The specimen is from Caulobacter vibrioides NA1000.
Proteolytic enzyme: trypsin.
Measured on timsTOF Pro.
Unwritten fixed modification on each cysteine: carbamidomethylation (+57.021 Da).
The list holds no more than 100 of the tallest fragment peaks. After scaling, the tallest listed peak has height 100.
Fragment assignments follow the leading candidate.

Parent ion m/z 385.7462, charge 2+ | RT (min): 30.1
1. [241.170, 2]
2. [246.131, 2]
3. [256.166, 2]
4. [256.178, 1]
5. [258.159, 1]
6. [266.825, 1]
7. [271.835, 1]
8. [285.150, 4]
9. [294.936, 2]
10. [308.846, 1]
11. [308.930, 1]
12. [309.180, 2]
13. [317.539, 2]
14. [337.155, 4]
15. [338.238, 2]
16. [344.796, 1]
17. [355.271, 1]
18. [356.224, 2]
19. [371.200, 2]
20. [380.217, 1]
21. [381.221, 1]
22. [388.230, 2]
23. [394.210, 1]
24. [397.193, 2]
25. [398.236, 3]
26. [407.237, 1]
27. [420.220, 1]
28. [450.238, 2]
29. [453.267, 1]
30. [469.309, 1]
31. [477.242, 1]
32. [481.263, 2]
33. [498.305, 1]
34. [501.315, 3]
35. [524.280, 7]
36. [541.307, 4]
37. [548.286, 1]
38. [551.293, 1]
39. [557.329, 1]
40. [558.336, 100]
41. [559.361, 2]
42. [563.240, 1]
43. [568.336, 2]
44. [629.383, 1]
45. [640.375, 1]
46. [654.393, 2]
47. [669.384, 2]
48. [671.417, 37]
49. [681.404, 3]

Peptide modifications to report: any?
No, there is none to report.

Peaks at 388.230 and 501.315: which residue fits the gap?
It works out to 113.085, which fits leucine or isoleucine (L/I) (residue mass 113.084).

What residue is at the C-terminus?
R, that is, arginine.

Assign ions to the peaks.
* 388.230 = y(3) +NVR
* 501.315 = y(4) +L
* 558.336 = y(5) +G
* 671.417 = y(6) +L
* 256.178 = y(2)-H2O
* 371.200 = y(3)-NH3
* 541.307 = y(5)-NH3
* 654.393 = y(6)-NH3
* 398.236 = internal LGLN

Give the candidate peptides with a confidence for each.
VLGLNVR - 99%

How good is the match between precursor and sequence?
The mass error is -4.1 ppm, as the calculated m/z is 385.7478.